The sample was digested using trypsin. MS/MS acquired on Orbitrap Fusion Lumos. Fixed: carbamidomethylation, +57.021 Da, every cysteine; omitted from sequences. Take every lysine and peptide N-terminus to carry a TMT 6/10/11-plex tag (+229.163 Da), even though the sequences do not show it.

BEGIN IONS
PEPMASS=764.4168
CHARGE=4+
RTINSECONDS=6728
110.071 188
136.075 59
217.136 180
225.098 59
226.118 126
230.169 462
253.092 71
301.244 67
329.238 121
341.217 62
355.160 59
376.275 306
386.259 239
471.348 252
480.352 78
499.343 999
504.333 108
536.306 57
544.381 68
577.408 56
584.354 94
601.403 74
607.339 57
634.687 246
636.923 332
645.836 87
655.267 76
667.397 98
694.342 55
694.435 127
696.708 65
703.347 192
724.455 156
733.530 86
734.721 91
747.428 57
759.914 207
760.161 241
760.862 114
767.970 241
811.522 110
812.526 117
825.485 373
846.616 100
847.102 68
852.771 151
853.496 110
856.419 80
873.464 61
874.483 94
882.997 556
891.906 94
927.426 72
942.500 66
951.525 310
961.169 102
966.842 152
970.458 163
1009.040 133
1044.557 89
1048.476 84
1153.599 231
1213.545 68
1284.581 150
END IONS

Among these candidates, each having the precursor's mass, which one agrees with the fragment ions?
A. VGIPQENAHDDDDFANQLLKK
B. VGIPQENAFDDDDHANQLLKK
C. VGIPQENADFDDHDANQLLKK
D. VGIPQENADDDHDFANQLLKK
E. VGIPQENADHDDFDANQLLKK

E, namely VGIPQENADHDDFDANQLLKK. Ion matches (b and y): 26 for A, 20 for B, 24 for C, 25 for D and 30 for E.

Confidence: 99%
Assignments: immonium H at 110.071 | internal DH-CO at 225.098 | internal PQ at 226.118 | tag ion at 230.169 | internal DH at 253.092 | a1+ at 301.244 | b1+ at 329.238 | internal PQE at 355.160 | y1+ at 376.275 | b2+ at 386.259 | a3+ at 471.348 | y4++ at 480.352 | b3+ at 499.343 | y5++ at 544.381 | y6++ at 601.403 | y12+++ at 634.687 | y7++ at 636.923 | b10++ at 645.836 | internal PQENAD at 655.267 | b11-H2O++ at 694.342 | y8++ at 694.435 | y14+++ at 696.708 | b11++ at 703.347 | b5+ at 724.455 | y2+ at 733.530 | y15+++ at 734.721 | precursor-H2O++++ at 759.914 | precursor-NH3++++ at 760.161 | b12++ at 760.862 | y9++ at 767.970 | y10++ at 825.485 | y3+ at 846.616 | y18+++ at 852.771 | b6+ at 853.496 | y11-NH3++ at 874.483 | y11++ at 882.997 | b14++ at 891.906 | b15++ at 927.426 | y12++ at 951.525 | y13++ at 1009.040 | y14++ at 1044.557 | b17++ at 1048.476 | b9+ at 1153.599